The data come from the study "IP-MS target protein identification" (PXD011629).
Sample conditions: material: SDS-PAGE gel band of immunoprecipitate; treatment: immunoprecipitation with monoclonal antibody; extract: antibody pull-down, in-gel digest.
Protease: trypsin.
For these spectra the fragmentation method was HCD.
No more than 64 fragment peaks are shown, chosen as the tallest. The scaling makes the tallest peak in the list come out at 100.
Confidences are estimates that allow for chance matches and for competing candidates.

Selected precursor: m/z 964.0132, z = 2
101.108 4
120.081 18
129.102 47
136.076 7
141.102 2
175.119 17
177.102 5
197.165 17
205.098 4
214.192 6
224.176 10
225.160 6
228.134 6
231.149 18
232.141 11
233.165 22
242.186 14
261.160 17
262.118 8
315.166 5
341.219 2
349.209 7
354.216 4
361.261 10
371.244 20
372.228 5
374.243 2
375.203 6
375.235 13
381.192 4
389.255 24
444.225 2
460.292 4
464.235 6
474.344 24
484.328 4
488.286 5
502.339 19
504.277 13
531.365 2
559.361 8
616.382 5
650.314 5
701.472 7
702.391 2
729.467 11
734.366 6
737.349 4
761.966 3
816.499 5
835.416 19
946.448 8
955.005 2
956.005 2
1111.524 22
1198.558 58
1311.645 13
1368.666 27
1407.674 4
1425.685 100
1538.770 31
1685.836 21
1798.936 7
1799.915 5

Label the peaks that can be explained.
175.119 (y1), 375.235 (y3), 504.277 (y4), 734.366 (y6), 835.416 (y7), 1111.524 (y9), 1198.558 (y10), 1311.645 (y11), 1368.666 (y12), 1425.685 (y13), 1538.770 (y14), 1685.836 (y15), 1798.936 (y16), 242.186 (b2), 389.255 (b3), 502.339 (b4), 559.361 (b5), 616.382 (b6), 729.467 (b7), 816.499 (b8), 946.448 (y8-H2O), 1407.674 (y13-H2O), 224.176 (b2-H2O), 225.160 (b2-NH3), 371.244 (b3-H2O), 372.228 (b3-NH3), 484.328 (b4-H2O), 101.108 (a1), 214.192 (a2), 361.261 (a3), 474.344 (a4), 531.365 (a5), 701.472 (a7), 955.005 (parent-H2O 2+), 228.134 (internal-IGG), 233.165 (internal-LF-CO), 261.160 (internal-LF), 315.166 (internal-GGLS), 341.219 (internal-IGGL), 374.243 (internal-LFI), 375.203 (internal-FIGG), 120.081 (imm F)

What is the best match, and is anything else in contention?
  KLFIGGLSFETTEESLR, probability 0.99

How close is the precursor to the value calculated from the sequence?
The calculated m/z is 964.0122, so the error is +1.0 ppm.

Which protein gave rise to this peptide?
Heterogeneous nuclear ribonucleoproteins A2/B1 (HNRNPA2B1, P22626, Homo sapiens), residues 22 to 38.

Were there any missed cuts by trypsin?
1 skipped, after K1.

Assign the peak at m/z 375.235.
m/z 375.235 is identified as y3, representing the last 3 residues (SLR), charge 1+.